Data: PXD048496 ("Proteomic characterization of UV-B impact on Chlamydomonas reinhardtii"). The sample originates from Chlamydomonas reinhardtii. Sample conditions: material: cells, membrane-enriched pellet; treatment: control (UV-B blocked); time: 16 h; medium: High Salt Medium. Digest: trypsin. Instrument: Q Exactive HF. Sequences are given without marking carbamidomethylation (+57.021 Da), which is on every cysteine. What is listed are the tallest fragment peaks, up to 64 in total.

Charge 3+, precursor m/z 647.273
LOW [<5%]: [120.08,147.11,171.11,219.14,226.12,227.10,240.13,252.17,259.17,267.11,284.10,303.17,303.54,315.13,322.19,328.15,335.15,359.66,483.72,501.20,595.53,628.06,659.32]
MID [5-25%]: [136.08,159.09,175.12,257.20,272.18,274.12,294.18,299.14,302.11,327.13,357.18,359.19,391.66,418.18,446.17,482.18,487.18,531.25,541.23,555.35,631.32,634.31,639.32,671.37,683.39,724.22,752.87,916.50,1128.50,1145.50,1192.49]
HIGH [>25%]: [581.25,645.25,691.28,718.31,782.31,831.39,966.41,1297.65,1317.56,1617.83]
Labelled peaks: y1 (175.12); y2 (335.15); y3 (482.18); y4 (645.25); y5 (782.31); y5^2 (391.66); y7^2 (483.72); y8^2 (541.23); y11^2 (691.28); b4 (446.17); y4-CH4SO (581.25); y5-CH4SO (718.31); y5-CH4SO^2 (359.66); y6-CH4SO (831.39); y9-NH3 (1192.49); y11-CH4SO (1317.56); internal QDA (315.13); internal AIH (322.19); Y immonium (136.08); W immonium (159.09)
Assignment: GSDWLGDQDAIHYM[Oxidation]CR
Estimated confidence: very high
Competing matches: none found
Modifications: oxidation on M14; Calculated monoisotopic mass: 1938.7989 Da; Cleavages seen: 9 of 15; Observed mass: 1938.797 Da